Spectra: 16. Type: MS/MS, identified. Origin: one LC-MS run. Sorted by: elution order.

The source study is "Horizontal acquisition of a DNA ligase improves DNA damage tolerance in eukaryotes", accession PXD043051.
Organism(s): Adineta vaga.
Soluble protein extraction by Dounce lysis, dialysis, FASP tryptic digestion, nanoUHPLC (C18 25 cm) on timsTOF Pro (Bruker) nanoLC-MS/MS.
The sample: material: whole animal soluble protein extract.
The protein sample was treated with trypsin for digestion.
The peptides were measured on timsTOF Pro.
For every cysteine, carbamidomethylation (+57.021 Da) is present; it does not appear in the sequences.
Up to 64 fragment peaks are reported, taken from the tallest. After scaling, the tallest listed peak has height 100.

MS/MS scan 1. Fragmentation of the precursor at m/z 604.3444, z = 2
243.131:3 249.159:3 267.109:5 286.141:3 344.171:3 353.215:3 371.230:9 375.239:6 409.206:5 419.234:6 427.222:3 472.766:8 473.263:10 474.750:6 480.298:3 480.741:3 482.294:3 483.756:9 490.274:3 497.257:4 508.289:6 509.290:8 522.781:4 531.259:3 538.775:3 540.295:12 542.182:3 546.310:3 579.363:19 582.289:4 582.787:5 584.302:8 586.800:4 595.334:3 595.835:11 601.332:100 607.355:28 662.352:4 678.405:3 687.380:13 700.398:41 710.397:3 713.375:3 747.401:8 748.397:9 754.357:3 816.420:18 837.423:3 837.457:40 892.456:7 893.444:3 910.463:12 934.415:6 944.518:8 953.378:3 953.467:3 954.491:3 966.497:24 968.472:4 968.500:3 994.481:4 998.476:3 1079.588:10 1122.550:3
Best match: KLEHVPELSR
P(correct): 0.99
Chemical formula: C53H90N16O16
Ions assigned:
y3: 375.239
y5: 601.332
y6: 700.398
y7: 837.457
y7 2+: 419.234
y8: 966.497
y8 2+: 483.756
y9: 1079.588
y9 2+: 540.295
b3: 371.230
b4: 508.289
b5: 607.355
y5-NH3: 584.302
y8-H2O 2+: 474.750
b3-H2O: 353.215
b4-H2O: 490.274
b6-NH3: 687.380
b7-NH3: 816.420
a5: 579.363
precursor-H2O 2+: 595.334
precursor-NH3 2+: 595.835
internal EH: 267.109
internal PELS: 427.222

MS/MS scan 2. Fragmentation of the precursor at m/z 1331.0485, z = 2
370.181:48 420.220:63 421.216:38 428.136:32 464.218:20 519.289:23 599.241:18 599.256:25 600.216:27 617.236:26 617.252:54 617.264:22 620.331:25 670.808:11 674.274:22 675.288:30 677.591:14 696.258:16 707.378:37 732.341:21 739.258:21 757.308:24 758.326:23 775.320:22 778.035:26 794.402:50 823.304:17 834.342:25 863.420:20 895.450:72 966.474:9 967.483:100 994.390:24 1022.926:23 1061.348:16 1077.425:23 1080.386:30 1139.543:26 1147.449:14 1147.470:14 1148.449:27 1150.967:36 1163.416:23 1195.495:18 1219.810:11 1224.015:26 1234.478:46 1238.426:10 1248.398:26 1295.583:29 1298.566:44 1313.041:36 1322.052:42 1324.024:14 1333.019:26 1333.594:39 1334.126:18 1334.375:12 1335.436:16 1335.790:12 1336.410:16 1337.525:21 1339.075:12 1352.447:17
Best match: GGTQSDAGTGDEASECGDAASSTVSTSR
P(correct): 0.90
Chemical formula: C99H161N33O51S
Ions assigned:
y9: 895.450
y10: 966.474
y13: 1298.566
y21 2+: 1022.926
b7: 617.252
b8: 674.274
b9: 775.320
b13: 1147.449
b14: 1234.478
y24-NH3 2+: 1150.967
b7-H2O: 599.241
b9-H2O: 757.308
precursor-H2O 2+: 1322.052

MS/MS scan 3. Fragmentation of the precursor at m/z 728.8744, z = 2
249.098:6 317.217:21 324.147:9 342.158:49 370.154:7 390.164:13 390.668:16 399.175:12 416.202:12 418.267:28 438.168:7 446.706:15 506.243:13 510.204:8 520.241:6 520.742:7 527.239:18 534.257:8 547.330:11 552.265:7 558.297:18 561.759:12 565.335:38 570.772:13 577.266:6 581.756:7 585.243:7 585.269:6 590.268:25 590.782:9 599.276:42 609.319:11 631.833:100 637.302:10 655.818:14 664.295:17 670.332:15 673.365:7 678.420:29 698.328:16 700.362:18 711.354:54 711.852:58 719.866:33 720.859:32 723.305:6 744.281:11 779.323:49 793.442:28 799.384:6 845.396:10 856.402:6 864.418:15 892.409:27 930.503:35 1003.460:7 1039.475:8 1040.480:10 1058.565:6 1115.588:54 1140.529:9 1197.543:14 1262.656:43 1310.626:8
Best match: GHFGQHEIFTGVK
P(correct): 0.99
Chemical formula: C67H97N19O18
Ions assigned:
y7: 793.442
y8: 930.503
y9: 1058.565
y10: 1115.588
y10 2+: 558.297
y11: 1262.656
y11 2+: 631.833
y12 2+: 700.362
b3: 342.158
b4: 399.175
b5: 527.239
b6: 664.295
b12: 1310.626
b12 2+: 655.818
b3-H2O: 324.147
b5-NH3: 510.204
precursor-H2O 2+: 719.866

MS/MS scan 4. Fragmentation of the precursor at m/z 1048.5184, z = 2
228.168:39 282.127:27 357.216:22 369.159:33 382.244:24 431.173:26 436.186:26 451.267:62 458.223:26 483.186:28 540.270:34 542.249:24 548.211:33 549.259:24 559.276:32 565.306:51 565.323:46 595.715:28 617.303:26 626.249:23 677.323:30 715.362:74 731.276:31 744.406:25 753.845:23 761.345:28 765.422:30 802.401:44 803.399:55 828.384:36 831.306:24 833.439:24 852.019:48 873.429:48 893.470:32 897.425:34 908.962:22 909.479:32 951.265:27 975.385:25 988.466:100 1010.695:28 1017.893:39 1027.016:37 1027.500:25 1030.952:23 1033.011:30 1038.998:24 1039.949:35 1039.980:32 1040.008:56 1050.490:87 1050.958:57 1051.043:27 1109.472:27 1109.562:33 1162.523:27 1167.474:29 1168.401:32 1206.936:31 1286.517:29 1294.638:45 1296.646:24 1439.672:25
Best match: VKETAADSADSAANTVNYLR
P(correct): 0.90
Chemical formula: C87H142N26O34
Ions assigned:
y3: 451.267
y4: 565.306
y6: 765.422
y12: 1294.638
b2: 228.168
b3: 357.216
b7: 715.362
b8: 802.401
b9: 873.429
b10: 988.466
precursor-NH3 2+: 1040.008

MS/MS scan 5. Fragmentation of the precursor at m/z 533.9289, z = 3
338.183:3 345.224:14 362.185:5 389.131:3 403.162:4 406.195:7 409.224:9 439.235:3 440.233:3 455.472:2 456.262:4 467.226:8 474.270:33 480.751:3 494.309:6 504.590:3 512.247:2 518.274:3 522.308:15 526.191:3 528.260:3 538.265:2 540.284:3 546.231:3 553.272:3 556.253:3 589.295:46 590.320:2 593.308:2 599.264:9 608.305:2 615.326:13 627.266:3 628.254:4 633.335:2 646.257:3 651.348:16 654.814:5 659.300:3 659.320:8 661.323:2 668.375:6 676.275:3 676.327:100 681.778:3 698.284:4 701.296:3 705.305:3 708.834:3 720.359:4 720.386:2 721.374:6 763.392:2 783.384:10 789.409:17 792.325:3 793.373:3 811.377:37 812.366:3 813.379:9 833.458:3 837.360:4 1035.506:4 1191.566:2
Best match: AISHLECISDEGIR
P(correct): 0.99
Chemical formula: C66H110N20O24S
Source protein: Probable imidazolonepropionase (EDS130_LOCUS4471, A0A814Q5N7)
Position in protein: 282-295
Ions assigned:
y3: 345.224
y4: 474.270
y5: 589.295
y6: 676.327
y7: 789.409
y10: 1191.566
b4: 409.224
b5: 522.308
b6: 651.348
b7: 811.377
b7 2+: 406.195
y4-H2O: 456.262
y6-NH3: 659.300
b6-H2O: 633.335
b7-H2O: 793.373
a5: 494.309
a7: 783.384
precursor-NH3 3+: 528.260
internal ISH: 338.183
internal SDEG: 389.131
internal SHLE: 467.226

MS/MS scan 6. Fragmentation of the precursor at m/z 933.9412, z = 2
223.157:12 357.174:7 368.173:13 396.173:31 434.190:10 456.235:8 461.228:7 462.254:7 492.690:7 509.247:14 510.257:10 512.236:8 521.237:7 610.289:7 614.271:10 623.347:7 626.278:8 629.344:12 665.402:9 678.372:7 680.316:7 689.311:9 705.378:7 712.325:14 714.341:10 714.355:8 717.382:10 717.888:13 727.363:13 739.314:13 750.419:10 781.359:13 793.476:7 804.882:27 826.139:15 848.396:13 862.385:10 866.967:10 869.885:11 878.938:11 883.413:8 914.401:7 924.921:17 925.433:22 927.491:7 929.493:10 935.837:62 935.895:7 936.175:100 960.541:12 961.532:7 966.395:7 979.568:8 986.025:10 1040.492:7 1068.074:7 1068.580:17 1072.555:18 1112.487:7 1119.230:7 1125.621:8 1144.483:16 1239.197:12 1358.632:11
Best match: (-17.03)-QFHITLSNNDDHSLDK
P(correct): 0.90
Chemical formula: C80H119N23O29
Ions assigned:
y4: 462.254
y6: 714.341
y10: 1144.483
y12: 1358.632
y14 2+: 804.882
b3: 396.173
b4: 509.247
b5: 610.289
b6-H2O: 705.378
b11-NH3 2+: 626.278
a3: 368.173
precursor-H2O 2+: 924.921
precursor-NH3 2+: 925.433

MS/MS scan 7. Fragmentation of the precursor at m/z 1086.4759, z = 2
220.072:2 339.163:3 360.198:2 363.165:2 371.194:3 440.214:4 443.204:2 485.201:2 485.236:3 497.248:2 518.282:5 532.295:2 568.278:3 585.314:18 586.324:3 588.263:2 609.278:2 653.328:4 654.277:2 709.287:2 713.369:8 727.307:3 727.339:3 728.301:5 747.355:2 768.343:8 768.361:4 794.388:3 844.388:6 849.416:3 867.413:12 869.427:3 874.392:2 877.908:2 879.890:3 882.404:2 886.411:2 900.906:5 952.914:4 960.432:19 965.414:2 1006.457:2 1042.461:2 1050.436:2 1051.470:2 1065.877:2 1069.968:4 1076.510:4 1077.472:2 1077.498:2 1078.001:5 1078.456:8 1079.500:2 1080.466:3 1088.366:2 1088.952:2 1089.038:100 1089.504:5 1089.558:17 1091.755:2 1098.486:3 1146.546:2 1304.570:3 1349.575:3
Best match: SYYAQNPFAHMDNDEIEK
P(correct): 0.90
Chemical formula: C95H134N24O33S
Ions assigned:
y4: 518.282
y6: 747.355
y14 2+: 844.388
y15 2+: 879.890
b4: 485.201
b6: 727.307
b9: 1042.461
y16-NH3 2+: 952.914
b6-H2O: 709.287
precursor-H2O 2+: 1077.472

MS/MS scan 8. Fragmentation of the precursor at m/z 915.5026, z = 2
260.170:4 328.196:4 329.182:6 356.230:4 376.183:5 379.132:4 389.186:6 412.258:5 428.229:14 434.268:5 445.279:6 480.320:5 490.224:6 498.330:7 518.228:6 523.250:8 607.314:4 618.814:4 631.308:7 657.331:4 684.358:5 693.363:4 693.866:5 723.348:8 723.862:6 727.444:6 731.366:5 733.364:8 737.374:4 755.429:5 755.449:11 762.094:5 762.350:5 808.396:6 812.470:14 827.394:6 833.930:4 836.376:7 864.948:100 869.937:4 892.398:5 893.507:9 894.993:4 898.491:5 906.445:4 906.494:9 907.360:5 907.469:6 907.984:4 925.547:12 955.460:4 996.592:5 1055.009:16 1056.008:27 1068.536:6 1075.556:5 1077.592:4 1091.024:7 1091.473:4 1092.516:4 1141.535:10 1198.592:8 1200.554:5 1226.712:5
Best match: RVGDTLIGLATQCVQAK
P(correct): 0.90
Chemical formula: C77H136N24O25S
Ions assigned:
y4: 445.279
y6: 733.364
y10: 1075.556
b4: 428.229
b7: 755.449
b8: 812.470
b9: 925.547
b10: 996.592
b13 2+: 693.363
y3-NH3: 329.182
b13-H2O 2+: 684.358
b16-NH3 2+: 833.930
precursor-H2O 2+: 906.494
b13 2+ M+1: 693.866

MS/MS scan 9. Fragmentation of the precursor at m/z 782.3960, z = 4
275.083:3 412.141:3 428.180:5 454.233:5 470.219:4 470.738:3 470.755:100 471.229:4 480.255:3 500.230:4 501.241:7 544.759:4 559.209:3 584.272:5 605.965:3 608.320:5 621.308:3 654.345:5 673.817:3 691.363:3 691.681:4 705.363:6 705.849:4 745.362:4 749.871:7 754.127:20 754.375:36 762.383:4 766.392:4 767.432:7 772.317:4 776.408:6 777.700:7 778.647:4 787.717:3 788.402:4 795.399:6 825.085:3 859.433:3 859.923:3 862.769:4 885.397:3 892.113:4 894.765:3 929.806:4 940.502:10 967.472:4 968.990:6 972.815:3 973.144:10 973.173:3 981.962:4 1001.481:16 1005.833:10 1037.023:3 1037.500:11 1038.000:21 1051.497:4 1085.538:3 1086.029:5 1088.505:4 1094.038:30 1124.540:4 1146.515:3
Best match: IPENSIILFHACAHNPTGVDPRPEQWK
P(correct): 0.90
Chemical formula: C140H212N40O40S
Ions assigned:
y7: 940.502
y7 2+: 470.755
y12 2+: 705.363
y13 2+: 762.383
y17 2+: 981.962
y21 3+: 825.085
y22 3+: 862.769
y24 3+: 929.806
y25 3+: 972.815
y26 4+: 754.127
b4: 454.233
b6: 654.345
b7: 767.432
b15 2+: 859.433
b19 3+: 691.363
b20 2+: 1094.038
y8-H2O: 1037.500
b20-NH3 2+: 1085.538
internal PENS: 428.180
internal PRPE: 480.255
internal PRPEQ: 608.320
y26 4+ M+1: 754.375
y25 3+ M+1: 973.144

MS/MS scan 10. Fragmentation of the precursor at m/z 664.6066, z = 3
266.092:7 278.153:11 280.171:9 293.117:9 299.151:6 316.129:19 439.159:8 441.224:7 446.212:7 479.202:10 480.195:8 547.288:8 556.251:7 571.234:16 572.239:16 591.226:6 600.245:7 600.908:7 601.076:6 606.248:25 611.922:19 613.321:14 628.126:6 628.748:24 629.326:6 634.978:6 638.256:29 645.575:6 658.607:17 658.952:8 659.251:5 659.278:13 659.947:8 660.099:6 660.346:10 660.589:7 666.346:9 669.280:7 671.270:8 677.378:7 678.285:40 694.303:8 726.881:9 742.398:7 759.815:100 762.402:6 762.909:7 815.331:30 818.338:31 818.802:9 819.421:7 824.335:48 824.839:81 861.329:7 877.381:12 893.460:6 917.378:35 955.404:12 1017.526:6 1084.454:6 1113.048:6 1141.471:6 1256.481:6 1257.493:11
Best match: GTWEYVDGEHFDDYMK
P(correct): 0.99
Chemical formula: C90H118N20O30S
Ions assigned:
y2: 278.153
y3: 441.224
y4: 556.251
y5: 671.270
y6: 818.338
y7: 955.404
y8: 1084.454
y9: 1141.471
y9 2+: 571.234
y10: 1256.481
y10 2+: 628.748
y11 2+: 678.285
y12 2+: 759.815
y13 2+: 824.335
y14 2+: 917.378
y14 3+: 611.922
y11-H2O 2+: 669.280
y13-H2O 2+: 815.331
precursor-H2O 3+: 658.607
internal EY: 293.117
internal WE: 316.129
internal DGEH: 439.159
y13 2+ M+1: 824.839

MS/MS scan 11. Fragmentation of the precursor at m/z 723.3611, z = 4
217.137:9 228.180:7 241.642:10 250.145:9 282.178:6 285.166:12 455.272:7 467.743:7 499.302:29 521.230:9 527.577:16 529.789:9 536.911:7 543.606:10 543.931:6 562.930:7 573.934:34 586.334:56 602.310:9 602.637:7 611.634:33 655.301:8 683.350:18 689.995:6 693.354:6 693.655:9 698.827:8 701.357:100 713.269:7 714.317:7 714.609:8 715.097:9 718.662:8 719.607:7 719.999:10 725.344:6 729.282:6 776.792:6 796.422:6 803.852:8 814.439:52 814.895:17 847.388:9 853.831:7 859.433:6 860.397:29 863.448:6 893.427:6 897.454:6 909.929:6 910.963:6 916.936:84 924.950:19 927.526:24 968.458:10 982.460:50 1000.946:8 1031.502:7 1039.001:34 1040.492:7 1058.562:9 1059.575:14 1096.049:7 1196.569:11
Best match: DPNSNARPDITHQCLLMLLDSPLNR
P(correct): 0.90
Chemical formula: C121H200N38O40S2
Ions assigned:
y4: 499.302
y5: 586.334
y6: 701.357
y7: 814.439
y8: 927.526
y9: 1058.562
y9 2+: 529.789
b14 2+: 803.852
b15 2+: 860.397
b15 3+: 573.934
b16 2+: 916.936
b16 3+: 611.634
b17 2+: 982.460
b17 3+: 655.301
b18 2+: 1039.001
b21 2+: 1196.569
y4-NH3 2+: 241.642
y6-H2O: 683.350
y7-H2O: 796.422
y15-NH3 2+: 897.454

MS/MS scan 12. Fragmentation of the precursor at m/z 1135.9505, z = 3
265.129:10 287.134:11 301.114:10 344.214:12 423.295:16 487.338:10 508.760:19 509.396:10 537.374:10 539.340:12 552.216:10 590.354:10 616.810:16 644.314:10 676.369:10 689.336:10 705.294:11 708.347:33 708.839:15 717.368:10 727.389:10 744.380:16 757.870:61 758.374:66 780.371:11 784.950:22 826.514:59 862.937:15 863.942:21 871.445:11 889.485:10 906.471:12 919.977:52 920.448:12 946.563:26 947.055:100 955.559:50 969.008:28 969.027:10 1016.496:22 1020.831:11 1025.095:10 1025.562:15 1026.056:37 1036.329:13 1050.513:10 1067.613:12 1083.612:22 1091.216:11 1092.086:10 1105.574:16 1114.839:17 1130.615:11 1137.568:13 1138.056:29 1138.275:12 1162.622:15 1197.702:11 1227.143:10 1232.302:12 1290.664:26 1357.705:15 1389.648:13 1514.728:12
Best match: HNAELSQHVVDAGGVPLLVLCLQEPEIALKR
P(correct): 0.90
Chemical formula: C150H249N43O45S
Source protein: Sperm-associated antigen 6 (EDS130_LOCUS35030, A0A815JVJ3)
Position in protein: 155-185
Ions assigned:
y4: 487.338
y7: 826.514
y8: 955.559
y9: 1083.612
y13 2+: 784.950
y16 2+: 946.563
b7: 780.371
b9: 1016.496
b14 2+: 708.347
b15: 1514.728
b15 2+: 757.870
b17 2+: 862.937
b19 2+: 969.008
b20 2+: 1025.562
b21 2+: 1105.574
b24 2+: 1290.664
internal DAGG: 301.114
internal VPLL: 423.295
b15 2+ M+1: 758.374

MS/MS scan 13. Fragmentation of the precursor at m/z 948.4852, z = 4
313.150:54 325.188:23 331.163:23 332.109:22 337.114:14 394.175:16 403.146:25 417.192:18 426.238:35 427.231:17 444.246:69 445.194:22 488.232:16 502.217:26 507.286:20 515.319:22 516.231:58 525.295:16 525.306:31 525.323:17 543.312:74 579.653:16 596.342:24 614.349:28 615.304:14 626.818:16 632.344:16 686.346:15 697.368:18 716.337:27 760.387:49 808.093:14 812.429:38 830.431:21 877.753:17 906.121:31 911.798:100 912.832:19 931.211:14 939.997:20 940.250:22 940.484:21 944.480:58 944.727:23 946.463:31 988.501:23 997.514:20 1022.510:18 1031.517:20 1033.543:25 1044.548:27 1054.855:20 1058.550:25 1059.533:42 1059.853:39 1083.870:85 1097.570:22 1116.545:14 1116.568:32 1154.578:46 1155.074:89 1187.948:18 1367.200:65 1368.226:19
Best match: TQTLVASEDIPNTLNEAEQLLNQHQTIKEEIDR
P(correct): 0.90
Chemical formula: C160H264N46O60
Ions assigned:
y13 2+: 812.429
y14 3+: 579.653
y16 2+: 997.514
y18 2+: 1097.570
y19 2+: 1154.578
y23 2+: 1367.200
y23 3+: 911.798
y27 3+: 1059.853
y29 3+: 1116.568
y31 3+: 1187.948
b3: 331.163
b4: 444.246
b5: 543.312
b6: 614.349
b8: 830.431
b10: 1058.550
y16-H2O 2+: 988.501
b3-H2O: 313.150
b4-H2O: 426.238
b5-H2O: 525.306
b6-H2O: 596.342
a5: 515.319
internal IPN: 325.188
internal SED: 332.109
internal ASED: 403.146
internal SEDI: 445.194
y19 2+ M+1: 1155.074

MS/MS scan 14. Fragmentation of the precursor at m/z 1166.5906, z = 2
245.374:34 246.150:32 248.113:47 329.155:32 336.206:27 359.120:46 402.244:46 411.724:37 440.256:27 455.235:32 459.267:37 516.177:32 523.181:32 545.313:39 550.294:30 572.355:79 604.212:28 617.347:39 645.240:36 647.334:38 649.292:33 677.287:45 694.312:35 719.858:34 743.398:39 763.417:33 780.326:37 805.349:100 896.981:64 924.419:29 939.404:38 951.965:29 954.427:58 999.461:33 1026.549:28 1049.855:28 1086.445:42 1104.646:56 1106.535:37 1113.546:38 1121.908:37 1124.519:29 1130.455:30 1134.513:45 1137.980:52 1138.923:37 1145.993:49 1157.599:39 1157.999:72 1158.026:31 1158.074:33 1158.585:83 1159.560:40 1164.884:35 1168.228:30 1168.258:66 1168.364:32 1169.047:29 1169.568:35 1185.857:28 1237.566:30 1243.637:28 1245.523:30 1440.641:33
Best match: (-17.03)-QLEADHQITDFTQHIINIGR
P(correct): 0.90
Chemical formula: C102H158N30O33
Ions assigned:
y4: 459.267
y5: 572.355
y15 2+: 896.981
b6: 677.287
b7: 805.349
b10: 1134.513
a6: 649.292
precursor-H2O 2+: 1157.599
precursor-NH3 2+: 1158.074
precursor-NH3 2+ M+1: 1158.585

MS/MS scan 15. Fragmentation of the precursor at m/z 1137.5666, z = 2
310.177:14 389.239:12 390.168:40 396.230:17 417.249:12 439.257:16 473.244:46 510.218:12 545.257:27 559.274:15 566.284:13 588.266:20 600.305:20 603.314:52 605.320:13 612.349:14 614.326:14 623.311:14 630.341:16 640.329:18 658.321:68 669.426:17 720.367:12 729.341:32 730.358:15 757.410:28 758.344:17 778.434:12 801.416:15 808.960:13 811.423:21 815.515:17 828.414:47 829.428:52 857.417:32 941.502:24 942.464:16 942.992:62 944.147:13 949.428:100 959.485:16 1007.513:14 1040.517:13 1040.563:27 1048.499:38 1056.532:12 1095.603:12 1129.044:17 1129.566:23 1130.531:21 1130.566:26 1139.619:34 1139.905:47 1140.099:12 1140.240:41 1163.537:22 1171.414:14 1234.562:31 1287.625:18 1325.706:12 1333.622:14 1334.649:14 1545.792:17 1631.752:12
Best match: YPEPLEVLVADVPTYDYYK
P(correct): 0.99
Chemical formula: C109H156N20O33
Ions assigned:
y2: 310.177
y3: 473.244
y4: 588.266
y7: 949.428
y8: 1048.499
y9: 1163.537
y10: 1234.562
y11: 1333.622
y13: 1545.792
y16 2+: 942.992
y17 2+: 1007.513
b3: 390.168
b5: 600.305
b6: 729.341
b7: 828.414
b8: 941.502
b9: 1040.563
b12: 1325.706
y11-H2O 2+: 658.321
precursor-NH3 2+: 1129.044
internal PLEV: 439.257
internal PEPLE: 566.284

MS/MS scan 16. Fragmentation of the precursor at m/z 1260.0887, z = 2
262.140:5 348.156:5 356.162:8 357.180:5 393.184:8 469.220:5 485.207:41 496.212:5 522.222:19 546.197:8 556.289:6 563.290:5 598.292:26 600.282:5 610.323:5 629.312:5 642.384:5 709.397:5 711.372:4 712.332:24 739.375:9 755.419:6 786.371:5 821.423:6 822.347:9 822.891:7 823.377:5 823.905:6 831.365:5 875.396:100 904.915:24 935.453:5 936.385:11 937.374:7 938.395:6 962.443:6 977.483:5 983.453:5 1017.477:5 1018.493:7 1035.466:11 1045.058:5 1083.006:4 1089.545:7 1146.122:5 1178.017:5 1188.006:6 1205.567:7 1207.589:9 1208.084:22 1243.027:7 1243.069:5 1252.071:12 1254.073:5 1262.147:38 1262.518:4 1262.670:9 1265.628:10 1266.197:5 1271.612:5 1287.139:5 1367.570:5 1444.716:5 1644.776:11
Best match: (-17.03)-QMLEINYPVENGIVNNWEDMK
P(correct): 0.98
Chemical formula: C111H167N27O36S2
Source protein: Actin-related protein 2 (XAT740_LOCUS9577, A0A814BTI1)
Position in protein: 66-86
Ions assigned:
y3: 393.184
y4: 522.222
y6: 822.347
y7: 936.385
y8: 1035.466
y10: 1205.567
y14: 1644.776
y14 2+: 822.891
b3: 356.162
b4: 485.207
b5: 598.292
b6: 712.332
b7: 875.396
internal EIN: 357.180
internal PVENGI: 610.323